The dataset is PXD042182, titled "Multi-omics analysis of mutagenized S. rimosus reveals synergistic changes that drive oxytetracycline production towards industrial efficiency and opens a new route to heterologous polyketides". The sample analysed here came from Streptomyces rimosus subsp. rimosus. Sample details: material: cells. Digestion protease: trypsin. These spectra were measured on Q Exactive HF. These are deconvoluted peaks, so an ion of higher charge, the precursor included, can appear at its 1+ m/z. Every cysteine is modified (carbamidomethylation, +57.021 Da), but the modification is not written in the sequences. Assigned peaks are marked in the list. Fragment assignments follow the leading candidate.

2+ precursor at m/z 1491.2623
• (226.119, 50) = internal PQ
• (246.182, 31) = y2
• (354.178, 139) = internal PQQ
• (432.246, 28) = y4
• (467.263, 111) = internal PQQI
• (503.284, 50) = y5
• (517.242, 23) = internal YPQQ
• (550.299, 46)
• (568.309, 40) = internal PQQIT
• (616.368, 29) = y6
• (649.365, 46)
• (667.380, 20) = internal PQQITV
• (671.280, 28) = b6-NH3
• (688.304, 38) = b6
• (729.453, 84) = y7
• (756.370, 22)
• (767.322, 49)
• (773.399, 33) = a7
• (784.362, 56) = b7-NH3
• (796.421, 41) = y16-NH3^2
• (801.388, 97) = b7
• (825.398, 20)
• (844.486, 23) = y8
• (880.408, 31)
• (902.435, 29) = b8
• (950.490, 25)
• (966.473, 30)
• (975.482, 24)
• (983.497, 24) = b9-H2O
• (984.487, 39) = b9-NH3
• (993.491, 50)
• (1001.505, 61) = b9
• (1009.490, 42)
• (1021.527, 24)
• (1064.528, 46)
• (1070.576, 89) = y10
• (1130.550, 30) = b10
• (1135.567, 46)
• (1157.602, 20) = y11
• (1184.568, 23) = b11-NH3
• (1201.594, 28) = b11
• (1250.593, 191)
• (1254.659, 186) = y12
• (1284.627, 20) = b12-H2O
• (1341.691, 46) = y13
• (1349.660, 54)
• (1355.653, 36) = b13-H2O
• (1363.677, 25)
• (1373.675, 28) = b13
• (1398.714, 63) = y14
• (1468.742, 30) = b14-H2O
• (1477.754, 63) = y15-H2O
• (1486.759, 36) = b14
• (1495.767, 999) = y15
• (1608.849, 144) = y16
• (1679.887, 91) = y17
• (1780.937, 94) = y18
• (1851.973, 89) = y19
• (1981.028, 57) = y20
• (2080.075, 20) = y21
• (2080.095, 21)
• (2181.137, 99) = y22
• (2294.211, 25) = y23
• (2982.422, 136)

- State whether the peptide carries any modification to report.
  None.

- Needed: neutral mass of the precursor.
  With 1.00728 as the proton mass, (m/z − 1.00728) × 2 = 2980.510 Da.

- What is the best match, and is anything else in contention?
  GNYPQQITVEATALPGSPSPEDLLAADVK (very strong)

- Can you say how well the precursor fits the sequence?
  Calc. m/z 1491.2587, error +2.4 ppm.

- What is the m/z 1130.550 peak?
  m/z 1130.550: b10, the first 10 residues (GNYPQQITVE), charge 1+.

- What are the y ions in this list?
  y2, y4, y5, y6, y7, y8, y10, y11, y12, y13, y14, y15, y16, y17, y18, y19, y20, y21, y22 and y23.